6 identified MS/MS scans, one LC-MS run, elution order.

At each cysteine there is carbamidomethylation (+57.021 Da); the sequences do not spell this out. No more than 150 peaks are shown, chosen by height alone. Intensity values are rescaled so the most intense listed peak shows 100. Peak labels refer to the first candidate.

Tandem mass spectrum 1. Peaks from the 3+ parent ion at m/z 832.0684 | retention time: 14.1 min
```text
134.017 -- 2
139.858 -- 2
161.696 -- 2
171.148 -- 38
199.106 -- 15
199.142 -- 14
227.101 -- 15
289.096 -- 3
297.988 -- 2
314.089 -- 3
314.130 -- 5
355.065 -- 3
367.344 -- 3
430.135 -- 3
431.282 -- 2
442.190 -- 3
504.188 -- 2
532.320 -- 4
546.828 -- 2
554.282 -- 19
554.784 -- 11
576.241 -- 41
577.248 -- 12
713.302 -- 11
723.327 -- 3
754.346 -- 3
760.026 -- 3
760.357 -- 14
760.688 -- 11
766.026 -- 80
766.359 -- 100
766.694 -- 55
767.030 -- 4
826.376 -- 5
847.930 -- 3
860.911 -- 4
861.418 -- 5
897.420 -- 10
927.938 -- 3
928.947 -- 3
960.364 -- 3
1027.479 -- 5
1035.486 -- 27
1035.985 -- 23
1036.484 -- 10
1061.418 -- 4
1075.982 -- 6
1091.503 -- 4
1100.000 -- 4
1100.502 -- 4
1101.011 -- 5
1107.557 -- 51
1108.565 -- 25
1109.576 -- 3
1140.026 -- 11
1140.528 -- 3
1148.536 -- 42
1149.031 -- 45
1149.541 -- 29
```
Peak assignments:
ion	m/z
a2	171.148
internal PE-CO	199.106
b2	199.142
internal PE	227.101
internal QC	289.096
internal PCGD	430.135
internal PESQ	442.190
internal SQCQ	504.188
internal PLAIH	532.320
y10++	554.282
y10++ M+1	554.784
y5	576.241
y5 M+1	577.248
y6	713.302
y20+++	766.026
y20+++ M+1	766.359
y20+++ M+2	766.694
y20+++ M+3	767.030
y7	826.376
y15++	847.930
y8	897.420
y16++	927.938
y18++	1035.486
y18++ M+1	1035.985
y18++ M+2	1036.484
y19-NH3++	1091.503
y19++	1100.000
y19++ M+1	1100.502
y19++ M+2	1101.011
y10	1107.557
y10 M+1	1108.565
y10 M+2	1109.576
y20-NH3++	1140.026
y20-NH3++ M+1	1140.528
y20++	1148.536
y20++ M+1	1149.031
y20++ M+2	1149.541
Assignment: VVPESQCQTETKPLAIHPCGDK
Certainty: 0.90
Could also be: n/a

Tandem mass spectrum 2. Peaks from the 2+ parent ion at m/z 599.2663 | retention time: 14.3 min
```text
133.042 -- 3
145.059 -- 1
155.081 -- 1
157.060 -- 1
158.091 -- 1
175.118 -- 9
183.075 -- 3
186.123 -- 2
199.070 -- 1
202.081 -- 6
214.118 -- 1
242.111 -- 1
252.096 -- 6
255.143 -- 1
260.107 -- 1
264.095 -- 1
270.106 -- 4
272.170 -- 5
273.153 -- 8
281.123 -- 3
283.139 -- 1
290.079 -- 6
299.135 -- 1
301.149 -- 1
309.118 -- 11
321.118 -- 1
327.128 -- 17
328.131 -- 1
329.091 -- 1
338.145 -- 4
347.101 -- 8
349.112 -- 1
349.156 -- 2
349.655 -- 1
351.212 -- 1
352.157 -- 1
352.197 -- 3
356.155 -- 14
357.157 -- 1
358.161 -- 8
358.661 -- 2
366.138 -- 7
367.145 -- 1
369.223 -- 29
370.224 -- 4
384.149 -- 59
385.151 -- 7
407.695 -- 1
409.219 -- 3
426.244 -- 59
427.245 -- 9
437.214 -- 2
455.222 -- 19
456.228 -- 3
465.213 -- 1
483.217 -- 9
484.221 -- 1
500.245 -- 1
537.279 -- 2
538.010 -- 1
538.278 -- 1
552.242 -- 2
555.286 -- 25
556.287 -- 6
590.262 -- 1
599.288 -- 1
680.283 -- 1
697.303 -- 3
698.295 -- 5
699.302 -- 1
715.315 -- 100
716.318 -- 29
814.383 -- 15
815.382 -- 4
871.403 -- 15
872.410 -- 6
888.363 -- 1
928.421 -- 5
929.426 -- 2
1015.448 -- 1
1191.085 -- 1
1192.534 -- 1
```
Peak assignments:
ion	m/z
imm(C(cam))	133.042
internal SG	145.059
a2	155.081
y1-NH3	158.091
y1	175.118
b2	183.075
internal SGG	202.081
internal GGV	214.118
a3	242.111
b3-H2O	252.096
y2-NH3	255.143
internal VC	260.107
b3	270.106
y2	272.170
internal CE	290.079
a4	299.135
internal SGGV	301.149
b4-H2O	309.118
b4	327.128
b4 M+1	328.131
internal CEG-H2O	329.091
internal CEG	347.101
y6-H2O++	349.156
y6-H2O++ M+1	349.655
y3-H2O	351.212
y3-NH3	352.197
a5	356.155
a5 M+1	357.157
y6++	358.161
y6++ M+1	358.661
b5-H2O	366.138
b5-H2O M+1	367.145
y3	369.223
y3 M+1	370.224
b5	384.149
b5 M+1	385.151
y7++	407.695
y4-NH3	409.219
y4	426.244
y4 M+1	427.245
a6	455.222
a6 M+1	456.228
b6	483.217
b6 M+1	484.221
y5-H2O	537.279
y5-H2O M+1	538.278
y5	555.286
y5 M+1	556.287
precursor-H2O++	590.262
y6-H2O	697.303
y6-NH3	698.295
y6-NH3 M+1	699.302
y6	715.315
y6 M+1	716.318
y7	814.383
y7 M+1	815.382
y8	871.403
y8 M+1	872.410
y9	928.421
y9 M+1	929.426
y10	1015.448
Assignment: [-17.0265]-QASGGVCEGPPR
Certainty: 0.99
Could also be: n/a

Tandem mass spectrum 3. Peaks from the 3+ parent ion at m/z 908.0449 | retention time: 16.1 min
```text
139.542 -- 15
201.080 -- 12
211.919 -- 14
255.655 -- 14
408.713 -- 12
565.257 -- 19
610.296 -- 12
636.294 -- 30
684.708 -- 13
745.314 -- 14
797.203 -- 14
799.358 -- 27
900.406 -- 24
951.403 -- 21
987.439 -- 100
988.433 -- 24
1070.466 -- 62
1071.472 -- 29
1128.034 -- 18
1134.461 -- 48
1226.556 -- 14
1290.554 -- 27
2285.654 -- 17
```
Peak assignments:
ion	m/z
y4	565.257
y5	636.294
b14++	745.314
y6	799.358
y7	900.406
b9-H2O	951.403
y8	987.439
y8 M+1	988.433
b10	1070.466
b10 M+1	1071.472
y9	1134.461
y11-CH4SO	1226.556
y11	1290.554
Assignment: LSSHEPCSATCTTGVM[+15.9949]STYAMCVR
Certainty: 0.90
Could also be: n/a

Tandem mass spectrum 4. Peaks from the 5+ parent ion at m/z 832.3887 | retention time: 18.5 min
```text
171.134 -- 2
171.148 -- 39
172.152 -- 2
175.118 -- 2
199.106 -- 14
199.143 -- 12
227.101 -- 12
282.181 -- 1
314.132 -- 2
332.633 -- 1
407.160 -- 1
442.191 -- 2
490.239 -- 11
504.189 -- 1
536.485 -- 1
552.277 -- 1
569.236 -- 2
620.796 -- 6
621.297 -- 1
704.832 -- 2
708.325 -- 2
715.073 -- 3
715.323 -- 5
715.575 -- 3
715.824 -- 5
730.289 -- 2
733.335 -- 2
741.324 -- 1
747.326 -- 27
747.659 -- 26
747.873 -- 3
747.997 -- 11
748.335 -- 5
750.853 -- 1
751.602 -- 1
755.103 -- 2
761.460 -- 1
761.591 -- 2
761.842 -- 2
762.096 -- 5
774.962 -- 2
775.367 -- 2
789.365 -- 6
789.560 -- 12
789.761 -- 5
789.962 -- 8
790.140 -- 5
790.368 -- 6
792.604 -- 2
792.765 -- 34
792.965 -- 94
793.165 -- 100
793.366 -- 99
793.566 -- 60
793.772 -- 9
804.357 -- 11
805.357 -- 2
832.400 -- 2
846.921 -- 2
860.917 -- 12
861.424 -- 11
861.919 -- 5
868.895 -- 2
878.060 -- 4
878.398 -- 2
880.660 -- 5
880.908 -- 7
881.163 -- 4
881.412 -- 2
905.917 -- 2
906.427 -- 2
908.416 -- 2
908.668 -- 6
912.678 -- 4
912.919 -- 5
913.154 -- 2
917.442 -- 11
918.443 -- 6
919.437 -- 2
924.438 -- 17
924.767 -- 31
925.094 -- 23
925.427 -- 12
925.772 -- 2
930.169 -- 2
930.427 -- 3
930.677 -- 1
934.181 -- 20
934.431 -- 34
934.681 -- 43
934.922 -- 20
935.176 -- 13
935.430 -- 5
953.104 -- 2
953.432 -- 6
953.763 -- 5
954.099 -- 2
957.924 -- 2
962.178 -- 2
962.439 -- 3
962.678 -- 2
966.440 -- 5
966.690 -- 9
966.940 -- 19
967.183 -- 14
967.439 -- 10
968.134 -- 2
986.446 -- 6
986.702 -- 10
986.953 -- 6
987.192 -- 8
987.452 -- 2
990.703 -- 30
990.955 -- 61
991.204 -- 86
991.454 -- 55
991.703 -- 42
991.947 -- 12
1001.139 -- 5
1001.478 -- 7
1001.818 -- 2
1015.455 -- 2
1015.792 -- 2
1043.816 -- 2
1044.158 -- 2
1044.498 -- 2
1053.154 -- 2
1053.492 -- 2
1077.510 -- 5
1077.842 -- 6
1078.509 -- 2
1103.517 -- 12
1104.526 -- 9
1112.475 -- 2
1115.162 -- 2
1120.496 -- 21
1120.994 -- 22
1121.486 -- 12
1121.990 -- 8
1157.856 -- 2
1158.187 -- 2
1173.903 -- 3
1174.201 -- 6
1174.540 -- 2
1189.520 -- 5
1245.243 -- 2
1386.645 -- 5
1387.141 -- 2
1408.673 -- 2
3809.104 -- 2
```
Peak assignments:
ion	m/z
a2	171.148
a2 M+1	172.152
y1	175.118
b2	199.143
y3	490.239
y8++	552.277
y9++	620.796
y9++ M+1	621.297
y11++	704.832
y5-H2O	715.323
y5	733.335
y18+++	747.326
y18+++ M+1	747.659
y18+++ M+2	747.997
y18+++ M+3	748.335
y33^5	792.765
y33^5 M+1	792.965
y33^5 M+2	793.165
y33^5 M+3	793.366
y6	804.357
y6 M+1	805.357
y14++	905.917
y7	917.442
y7 M+1	918.443
y23+++	924.438
y23+++ M+1	924.767
y23+++ M+2	925.094
y23+++ M+3	925.427
y26+++	1043.816
y26+++ M+1	1044.158
y26+++ M+2	1044.498
y27+++	1077.510
y27+++ M+1	1077.842
y8	1103.517
y8 M+1	1104.526
y18++	1120.496
y18++ M+1	1120.994
y18++ M+2	1121.486
y18++ M+3	1121.990
y31+++	1245.243
precursor+++	1386.645
y11	1408.673
Assignment: VVPESQCQTETKPLAIHPCGDKNCPAHWLAQDWER
Certainty: 0.90
Could also be: n/a

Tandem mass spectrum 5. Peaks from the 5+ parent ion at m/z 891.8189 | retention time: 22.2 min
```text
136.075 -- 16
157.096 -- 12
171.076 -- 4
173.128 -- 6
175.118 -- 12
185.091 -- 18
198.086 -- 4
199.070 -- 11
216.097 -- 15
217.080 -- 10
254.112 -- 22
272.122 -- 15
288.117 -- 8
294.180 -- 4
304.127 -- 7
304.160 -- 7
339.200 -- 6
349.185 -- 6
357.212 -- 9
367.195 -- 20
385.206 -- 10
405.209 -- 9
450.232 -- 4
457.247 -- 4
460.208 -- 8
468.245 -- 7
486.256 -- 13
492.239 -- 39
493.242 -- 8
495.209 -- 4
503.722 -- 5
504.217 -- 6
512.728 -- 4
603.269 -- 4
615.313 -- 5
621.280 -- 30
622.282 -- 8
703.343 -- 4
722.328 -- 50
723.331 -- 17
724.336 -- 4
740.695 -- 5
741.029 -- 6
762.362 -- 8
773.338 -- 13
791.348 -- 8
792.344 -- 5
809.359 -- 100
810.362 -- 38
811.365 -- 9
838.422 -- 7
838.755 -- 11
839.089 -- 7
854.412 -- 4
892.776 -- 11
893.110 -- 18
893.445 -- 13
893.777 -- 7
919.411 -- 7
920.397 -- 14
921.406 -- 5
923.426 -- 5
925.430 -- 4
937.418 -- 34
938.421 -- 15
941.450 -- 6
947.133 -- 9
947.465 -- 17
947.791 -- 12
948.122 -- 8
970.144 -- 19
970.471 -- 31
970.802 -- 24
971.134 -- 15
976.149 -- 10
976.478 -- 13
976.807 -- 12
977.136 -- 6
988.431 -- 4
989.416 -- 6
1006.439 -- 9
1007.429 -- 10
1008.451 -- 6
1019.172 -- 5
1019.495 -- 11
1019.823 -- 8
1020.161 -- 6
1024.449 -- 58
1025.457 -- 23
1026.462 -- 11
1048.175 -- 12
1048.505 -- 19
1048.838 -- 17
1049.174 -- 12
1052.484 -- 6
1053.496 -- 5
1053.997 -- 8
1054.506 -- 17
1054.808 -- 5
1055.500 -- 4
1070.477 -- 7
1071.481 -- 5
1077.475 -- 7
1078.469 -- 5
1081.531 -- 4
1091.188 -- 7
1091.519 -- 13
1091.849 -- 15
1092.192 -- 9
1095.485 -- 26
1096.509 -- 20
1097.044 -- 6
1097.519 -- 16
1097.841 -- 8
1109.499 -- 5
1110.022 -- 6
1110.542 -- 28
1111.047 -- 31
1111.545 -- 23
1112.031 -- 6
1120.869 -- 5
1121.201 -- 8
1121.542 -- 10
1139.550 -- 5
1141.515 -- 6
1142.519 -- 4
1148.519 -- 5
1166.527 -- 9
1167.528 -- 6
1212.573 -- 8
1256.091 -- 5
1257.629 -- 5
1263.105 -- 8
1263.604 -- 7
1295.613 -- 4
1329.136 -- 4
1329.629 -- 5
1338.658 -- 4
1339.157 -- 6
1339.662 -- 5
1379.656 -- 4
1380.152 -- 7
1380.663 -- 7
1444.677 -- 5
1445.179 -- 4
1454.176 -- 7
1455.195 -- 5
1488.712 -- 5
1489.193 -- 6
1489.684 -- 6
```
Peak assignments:
ion	m/z
imm(Y)	136.075
a2	157.096
y1	175.118
b2	185.091
internal QS-H2O	198.086
internal SE-H2O	199.070
internal QS	216.097
internal SE	217.080
b3-H2O	254.112
b3	272.122
internal SEA	288.117
internal PPV	294.180
y2	304.160
a4	357.212
b4-H2O	367.195
b4	385.206
y3	405.209
y8-H2O++	460.208
b5-H2O	468.245
b5	486.256
y4	492.239
y4 M+1	493.242
y9-H2O++	503.722
y9-NH3++	504.217
y9++	512.728
y5-H2O	603.269
b6-H2O	615.313
y5	621.280
y5 M+1	622.282
y6	722.328
y6 M+1	723.331
y6 M+2	724.336
b19+++	740.695
b19+++ M+1	741.029
b7	762.362
y7-H2O	791.348
y7	809.359
y7 M+1	810.362
y7 M+2	811.365
b22+++	838.422
b22+++ M+1	838.755
b22+++ M+2	839.089
y8-H2O	919.411
y8-NH3	920.397
y8-NH3 M+1	921.406
b8	925.430
y8	937.418
y8 M+1	938.421
b24+++	947.133
b24+++ M+1	947.465
b24+++ M+2	947.791
b24+++ M+3	948.122
b25+++	976.149
b25+++ M+1	976.478
b25+++ M+2	976.807
b25+++ M+3	977.136
y9-H2O	1006.439
y9-NH3	1007.429
y9	1024.449
y9 M+1	1025.457
y9 M+2	1026.462
b18++	1053.997
b18++ M+1	1054.506
y10-H2O	1077.475
y10-H2O M+1	1078.469
y10	1095.485
y20-H2O++	1109.499
b19++	1110.542
b19++ M+1	1111.047
b19++ M+2	1111.545
b29+++	1120.869
b29+++ M+1	1121.201
b29+++ M+2	1121.542
b10	1139.550
y11-H2O	1148.519
y11	1166.527
y11 M+1	1167.528
b23++	1338.658
b23++ M+1	1339.157
b23++ M+2	1339.662
Assignment: SPSITFEYTLLQSPHMHHLPPVYYSFSEAASQSTESTER
Certainty: 0.99
Could also be: n/a

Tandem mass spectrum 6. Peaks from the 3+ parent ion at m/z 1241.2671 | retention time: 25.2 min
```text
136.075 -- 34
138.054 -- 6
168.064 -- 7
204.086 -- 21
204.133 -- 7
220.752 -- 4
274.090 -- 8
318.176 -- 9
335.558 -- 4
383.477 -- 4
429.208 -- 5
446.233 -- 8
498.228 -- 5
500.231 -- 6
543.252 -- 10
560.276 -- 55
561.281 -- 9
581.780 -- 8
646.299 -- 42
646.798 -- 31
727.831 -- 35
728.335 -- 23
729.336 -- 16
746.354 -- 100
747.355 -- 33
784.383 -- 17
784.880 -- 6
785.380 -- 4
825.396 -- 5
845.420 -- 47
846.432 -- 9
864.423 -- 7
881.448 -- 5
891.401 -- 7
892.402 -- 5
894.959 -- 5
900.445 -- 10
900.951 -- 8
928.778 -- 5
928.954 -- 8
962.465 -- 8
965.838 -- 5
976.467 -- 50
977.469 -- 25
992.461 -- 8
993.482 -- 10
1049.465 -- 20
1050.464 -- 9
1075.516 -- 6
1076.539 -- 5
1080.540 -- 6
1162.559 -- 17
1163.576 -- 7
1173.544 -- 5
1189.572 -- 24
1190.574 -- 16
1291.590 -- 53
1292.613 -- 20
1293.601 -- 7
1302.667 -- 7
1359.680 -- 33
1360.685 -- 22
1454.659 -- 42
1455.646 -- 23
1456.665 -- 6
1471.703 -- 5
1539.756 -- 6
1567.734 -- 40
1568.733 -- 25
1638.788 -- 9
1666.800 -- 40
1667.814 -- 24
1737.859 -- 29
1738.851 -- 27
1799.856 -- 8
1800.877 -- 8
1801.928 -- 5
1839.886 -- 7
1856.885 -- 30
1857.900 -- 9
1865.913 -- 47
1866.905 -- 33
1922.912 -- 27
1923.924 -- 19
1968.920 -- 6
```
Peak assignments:
ion	m/z
imm(Y)	136.075
y2	204.133
y3	318.176
y4-NH3	429.208
y4	446.233
internal PTNQG	498.228
b4	500.231
y5-NH3	543.252
y5	560.276
y5 M+1	561.281
b10++	581.780
b11++	646.299
b11++ M+1	646.798
b12++	727.831
b12++ M+1	728.335
y6	746.354
y6 M+1	747.355
b13++	784.383
b13++ M+1	784.880
b13++ M+2	785.380
b14-NH3++	825.396
y7	845.420
b7	891.401
b7 M+1	892.402
y16++	900.445
y16++ M+1	900.951
y17++	928.954
y8	976.467
y8 M+1	977.469
b8	992.461
b9	1049.465
b9 M+1	1050.464
y9	1075.516
b10	1162.559
b21-NH3++	1173.544
y10	1189.572
y10 M+1	1190.574
b11	1291.590
y11	1302.667
y12	1359.680
y12 M+1	1360.685
b12	1454.659
y27-H2O++	1471.703
b13	1567.734
b13 M+1	1568.733
b29++	1638.788
b14	1666.800
b14 M+1	1667.814
b15	1737.859
b15 M+1	1738.851
y16	1799.856
y17-NH3	1839.886
y17	1856.885
y17 M+1	1857.900
b16	1865.913
b16 M+1	1866.905
b17	1922.912
b17 M+1	1923.924
Assignment: RPMDVYETGIEYIVAQGPTNQGLNVMVWNQNGK
Certainty: 0.99
Could also be: n/a

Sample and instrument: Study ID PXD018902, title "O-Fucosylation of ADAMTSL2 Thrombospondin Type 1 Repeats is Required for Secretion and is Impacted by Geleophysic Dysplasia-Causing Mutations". Organism of origin: Mus musculus. Conditions of this sample: strain: HEK293T (expression host); material: purified recombinant ADAMTSL2-Myc-6xHis protein. The peptides come from proteins digested with trypsin. Recorded with HCD fragmentation (instrument: Q Exactive).